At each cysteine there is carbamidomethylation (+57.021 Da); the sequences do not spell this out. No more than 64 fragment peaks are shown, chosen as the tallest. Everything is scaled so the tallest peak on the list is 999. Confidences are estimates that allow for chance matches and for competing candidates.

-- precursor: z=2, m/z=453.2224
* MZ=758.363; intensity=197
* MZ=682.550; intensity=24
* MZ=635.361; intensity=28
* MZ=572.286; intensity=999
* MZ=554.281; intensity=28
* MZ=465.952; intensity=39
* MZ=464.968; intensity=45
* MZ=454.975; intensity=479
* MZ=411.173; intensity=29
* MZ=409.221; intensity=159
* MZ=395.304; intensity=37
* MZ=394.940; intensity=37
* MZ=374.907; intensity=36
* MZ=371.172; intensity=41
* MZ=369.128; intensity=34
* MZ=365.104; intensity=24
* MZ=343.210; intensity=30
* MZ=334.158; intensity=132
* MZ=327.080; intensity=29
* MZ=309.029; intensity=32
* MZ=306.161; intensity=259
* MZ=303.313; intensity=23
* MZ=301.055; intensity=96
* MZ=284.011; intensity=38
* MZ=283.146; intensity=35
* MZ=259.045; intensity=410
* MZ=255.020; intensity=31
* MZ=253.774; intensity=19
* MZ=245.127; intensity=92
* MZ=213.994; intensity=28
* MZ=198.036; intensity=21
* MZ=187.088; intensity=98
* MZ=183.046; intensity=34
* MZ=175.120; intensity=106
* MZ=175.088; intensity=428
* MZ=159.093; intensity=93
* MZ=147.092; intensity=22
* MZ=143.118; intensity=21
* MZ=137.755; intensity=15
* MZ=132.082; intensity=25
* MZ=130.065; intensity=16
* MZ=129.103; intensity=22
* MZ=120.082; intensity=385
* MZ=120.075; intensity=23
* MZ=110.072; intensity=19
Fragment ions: 175.120 = y1 +R, 409.221 = y3 +FS, 572.286 = y4 +Y, 758.363 = y5 +W, 334.158 = b2 +FW, 245.127 = y2-NH3, 554.281 = y4-H2O, 371.172 = y5-NH3^2, 306.161 = a2, 120.082 = F immonium, 159.093 = W immonium
Candidate: FWYFSR
Reliability: 90%
Molecular formula: C47H56N10O9; Calculated monoisotopic mass: 904.4232 Da; Matched intensity: 52%; Cleavages seen: 4 of 5

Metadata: Organism of origin: Homo sapiens. The digestion used trypsin. The fragmentation method was HCD.